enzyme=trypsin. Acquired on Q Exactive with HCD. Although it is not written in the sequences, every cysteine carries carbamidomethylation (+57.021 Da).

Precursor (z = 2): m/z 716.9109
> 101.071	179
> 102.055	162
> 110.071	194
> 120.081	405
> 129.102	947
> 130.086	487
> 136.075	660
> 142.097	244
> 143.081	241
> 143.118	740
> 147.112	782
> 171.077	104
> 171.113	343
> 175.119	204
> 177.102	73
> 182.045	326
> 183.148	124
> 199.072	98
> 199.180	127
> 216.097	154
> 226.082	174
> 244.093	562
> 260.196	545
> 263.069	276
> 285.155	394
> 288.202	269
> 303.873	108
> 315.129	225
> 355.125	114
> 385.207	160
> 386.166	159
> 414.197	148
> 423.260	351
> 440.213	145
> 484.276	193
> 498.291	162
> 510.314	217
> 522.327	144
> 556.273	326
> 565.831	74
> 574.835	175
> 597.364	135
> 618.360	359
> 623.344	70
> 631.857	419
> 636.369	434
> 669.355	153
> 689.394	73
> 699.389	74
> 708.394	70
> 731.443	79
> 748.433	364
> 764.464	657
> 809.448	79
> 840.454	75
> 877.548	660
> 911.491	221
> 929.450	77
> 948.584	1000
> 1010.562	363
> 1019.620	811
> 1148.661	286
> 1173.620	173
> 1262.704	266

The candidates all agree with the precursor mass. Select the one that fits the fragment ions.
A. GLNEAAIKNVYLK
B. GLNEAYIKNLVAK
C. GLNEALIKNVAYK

Selected: A, GLNEAAIKNVYLK. Looking at matched b and y ions, we get 22 for A, 11 for B and 11 for C.

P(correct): 0.99
Fragment matches:
102.055,Imm-E
129.102,y1-H2O
130.086,y1-NH3
136.075,Imm-Y
143.081,int AA
143.118,a2
147.112,y1
171.113,b2
216.097,int NE-CO
226.082,int NE-H2O
244.093,int NE
260.196,y2
285.155,b3
315.129,int NEA
385.207,int EAAI
386.166,int NEAA
414.197,b4
423.260,y3
510.314,y9²⁺
522.327,y4
556.273,b6
565.831,y10-H2O²⁺
574.835,y10²⁺
623.344,y11-NH3²⁺
631.857,y11²⁺
636.369,y5
669.355,b7
708.394,prec-NH3²⁺
764.464,y6
877.548,y7
911.491,b9
948.584,y8
1010.562,b10
1019.620,y9
1148.661,y10
1173.620,b11
1262.704,y11